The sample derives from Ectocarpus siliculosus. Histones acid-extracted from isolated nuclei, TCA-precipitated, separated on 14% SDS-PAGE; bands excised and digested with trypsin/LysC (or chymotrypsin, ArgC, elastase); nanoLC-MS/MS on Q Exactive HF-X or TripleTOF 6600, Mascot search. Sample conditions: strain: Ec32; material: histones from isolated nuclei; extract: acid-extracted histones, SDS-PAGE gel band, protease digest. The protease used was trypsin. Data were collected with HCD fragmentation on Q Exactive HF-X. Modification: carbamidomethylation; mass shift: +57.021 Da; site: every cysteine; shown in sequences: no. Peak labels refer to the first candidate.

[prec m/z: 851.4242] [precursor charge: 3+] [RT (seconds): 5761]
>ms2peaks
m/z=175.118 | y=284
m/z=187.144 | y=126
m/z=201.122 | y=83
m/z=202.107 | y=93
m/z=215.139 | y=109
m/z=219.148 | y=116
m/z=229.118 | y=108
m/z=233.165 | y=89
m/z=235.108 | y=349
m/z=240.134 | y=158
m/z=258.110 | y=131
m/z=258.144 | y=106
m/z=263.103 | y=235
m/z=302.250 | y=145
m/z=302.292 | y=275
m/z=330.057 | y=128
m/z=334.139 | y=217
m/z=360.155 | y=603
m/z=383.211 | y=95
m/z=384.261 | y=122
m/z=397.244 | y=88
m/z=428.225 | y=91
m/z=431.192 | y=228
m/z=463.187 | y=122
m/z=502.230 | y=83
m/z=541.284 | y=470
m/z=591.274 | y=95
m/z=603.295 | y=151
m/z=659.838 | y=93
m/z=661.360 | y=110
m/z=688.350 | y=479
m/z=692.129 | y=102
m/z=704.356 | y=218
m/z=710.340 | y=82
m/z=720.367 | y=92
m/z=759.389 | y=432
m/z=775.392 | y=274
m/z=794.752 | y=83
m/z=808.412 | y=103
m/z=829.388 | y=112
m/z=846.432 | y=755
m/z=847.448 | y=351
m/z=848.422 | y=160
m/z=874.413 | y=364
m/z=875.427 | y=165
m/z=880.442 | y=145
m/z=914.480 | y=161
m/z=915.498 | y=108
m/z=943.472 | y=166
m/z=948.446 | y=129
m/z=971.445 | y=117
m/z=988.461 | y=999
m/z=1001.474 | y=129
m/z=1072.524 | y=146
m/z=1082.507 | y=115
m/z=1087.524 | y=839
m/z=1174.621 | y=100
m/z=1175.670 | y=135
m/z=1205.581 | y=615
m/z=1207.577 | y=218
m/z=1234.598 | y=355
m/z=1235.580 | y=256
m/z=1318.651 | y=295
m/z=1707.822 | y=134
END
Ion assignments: y1+ +R = 175.118, y3+ +AH = 383.211, y5+ +GT = 541.284, y6+ +F = 688.350, y7+ +A = 759.389, y8+ +D = 874.413, y9+ +N = 988.461, y10+ +V = 1087.524, y11+ +F = 1234.598, b2+ +DF = 263.103, b3+ +A = 334.139, b4+ +E = 463.187, b5+ +K = 591.274, b6+ +L = 704.356, b7+ +A = 775.392, b8+ +A = 846.432, b9+ +P = 943.472, b11+ +FD = 1205.581, b11++ = 603.295, b12+ +L = 1318.651, b12++ = 659.838, y9-NH3+ = 971.445, y16-H2O++ = 880.442, a2+ = 235.108, internal-DL-CO = 201.122, internal-DL = 229.118, internal-AAP = 240.134, internal-EK = 258.144, internal-PFD = 360.155, internal-KLAA = 384.261, internal-APFD = 431.192
Peptide call: DFAEKLAAPFDLFVNDAFGTAHR (99%)
Modified residues: none; Theoretical neutral mass: 2551.2496 Da; Precursor error: +0.5 ppm; Share of listed intensity explained: 68%; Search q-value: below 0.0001; Protein match: Phosphoglycerate kinase (Esi_0151_0005, D8LFP9); Taxon: Ectocarpus siliculosus; Precursor neutral mass: 2551.251 Da; Order taken from the database: D1-F2, F10-D11, G19-T20, A21-H22